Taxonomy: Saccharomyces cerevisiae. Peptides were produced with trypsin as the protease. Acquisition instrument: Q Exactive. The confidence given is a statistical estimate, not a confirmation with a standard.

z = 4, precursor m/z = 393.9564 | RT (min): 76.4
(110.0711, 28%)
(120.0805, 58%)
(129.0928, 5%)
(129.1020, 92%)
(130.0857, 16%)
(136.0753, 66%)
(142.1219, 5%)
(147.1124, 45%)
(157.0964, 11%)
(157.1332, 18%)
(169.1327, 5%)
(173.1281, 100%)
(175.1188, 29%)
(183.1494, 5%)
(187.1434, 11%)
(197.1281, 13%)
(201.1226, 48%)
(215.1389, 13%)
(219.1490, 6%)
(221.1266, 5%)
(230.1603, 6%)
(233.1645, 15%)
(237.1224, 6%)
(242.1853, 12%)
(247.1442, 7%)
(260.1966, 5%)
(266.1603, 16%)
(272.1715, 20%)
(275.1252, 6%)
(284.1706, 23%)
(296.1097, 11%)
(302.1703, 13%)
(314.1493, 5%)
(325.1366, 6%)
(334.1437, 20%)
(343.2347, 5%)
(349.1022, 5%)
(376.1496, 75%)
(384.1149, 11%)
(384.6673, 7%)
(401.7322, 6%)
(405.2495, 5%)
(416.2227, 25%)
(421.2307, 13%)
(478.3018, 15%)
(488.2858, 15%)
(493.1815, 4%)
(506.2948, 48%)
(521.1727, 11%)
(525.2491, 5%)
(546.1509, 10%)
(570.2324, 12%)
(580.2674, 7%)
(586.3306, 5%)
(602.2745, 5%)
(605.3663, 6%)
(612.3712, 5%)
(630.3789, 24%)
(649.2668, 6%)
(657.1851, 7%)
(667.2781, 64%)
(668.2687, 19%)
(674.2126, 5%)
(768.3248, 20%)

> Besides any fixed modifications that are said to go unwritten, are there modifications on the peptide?
Yes. What should be reported: methylthio (MMTS) blocking on C10.

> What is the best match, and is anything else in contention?
1. KLTYVSLTPC(mmts)HHK | firm

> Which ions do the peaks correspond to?
110.0711 H immonium, 129.1020 y(1)-H2O, 130.0857 y(1)-NH3, 136.0753 Y immonium, 147.1124 y(1), 173.1281 SL-CO internal, 187.1434 LT-CO internal, 197.1281 LT-H2O internal, 201.1226 SL internal, 215.1389 LT internal, 242.1853 b(2), 266.1603 y(2)-H2O, 275.1252 HH internal, 284.1706 y(2), 302.1703 SLT internal, 334.1437 y(5) 2+, 343.2347 b(3), 376.1496 y(6)-NH3 2+, 384.1149 PC(mmts)H internal, 384.6673 y(6) 2+, 421.2307 y(3), 478.3018 a(4), 488.2858 b(4)-H2O, 506.2948 b(4), 521.1727 PC(mmts)HH internal, 525.2491 y(9)-H2O 2+, 570.2324 y(4), 605.3663 b(5), 667.2781 y(5), 768.3248 y(6)

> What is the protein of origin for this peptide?
E3 ubiquitin-protein ligase HEL2 (HEL2, Q05580), residues 70 to 82.

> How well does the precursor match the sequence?
Since the calculated m/z is 393.9561, the error works out to +0.8 ppm.

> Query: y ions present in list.
y1, y2, y3, y4, y5 and y6.

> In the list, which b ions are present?
b2, b3, b4 and b5.